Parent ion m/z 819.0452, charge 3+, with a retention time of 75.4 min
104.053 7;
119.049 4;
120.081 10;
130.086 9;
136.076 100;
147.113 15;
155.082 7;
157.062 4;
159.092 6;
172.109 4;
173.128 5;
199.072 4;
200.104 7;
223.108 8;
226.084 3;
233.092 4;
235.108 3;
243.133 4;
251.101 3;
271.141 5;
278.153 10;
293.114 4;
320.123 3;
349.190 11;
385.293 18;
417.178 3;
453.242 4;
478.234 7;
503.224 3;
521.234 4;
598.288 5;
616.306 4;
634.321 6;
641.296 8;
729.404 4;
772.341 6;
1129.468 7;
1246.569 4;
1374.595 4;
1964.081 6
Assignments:
- y1 +K, 147.113
- y2 +M, 278.153
- y3 +A, 349.190
- y4 +E, 478.234
- y5 +Y, 641.296
- y6 +M, 772.341
- y9 +NNE, 1129.468
- b2 +QA, 200.104
- b3 +A, 271.141
- b5 +YS, 521.234
- b6 +L, 634.321
- y1-NH3, 130.086
- b4-NH3, 417.178
- b5-H2O, 503.224
- b6-H2O, 616.306
- a2, 172.109
- int AY, 235.108
- int LE, 243.133
- int YE, 293.114
- immonium M, 104.053
- immonium Y, 136.076
ID: QAAYSLISSYLENNEMYEAMK (confidence 0.99)
Error: +2.2 ppm
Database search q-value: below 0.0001
Protein match: Band 7 domain-containing protein (FUT82_07710, A0A0B7H018)
Position in protein: 150-170
Precursor neutral mass: 2454.114 Da
Residues the ladder does not order: Q1-A2, Y4-S5, I7-E12, N13-E15

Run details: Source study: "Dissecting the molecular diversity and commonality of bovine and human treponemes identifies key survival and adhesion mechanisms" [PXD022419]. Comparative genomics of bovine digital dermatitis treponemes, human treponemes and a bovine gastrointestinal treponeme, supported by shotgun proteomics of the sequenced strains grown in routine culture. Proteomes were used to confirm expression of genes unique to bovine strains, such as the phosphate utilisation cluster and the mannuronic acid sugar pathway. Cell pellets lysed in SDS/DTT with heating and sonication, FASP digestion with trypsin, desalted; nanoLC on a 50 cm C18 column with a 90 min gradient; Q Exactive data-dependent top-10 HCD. Sample details: material: cell pellet. Digestion of the proteins employed trypsin. The instrument in this experiment was Q Exactive.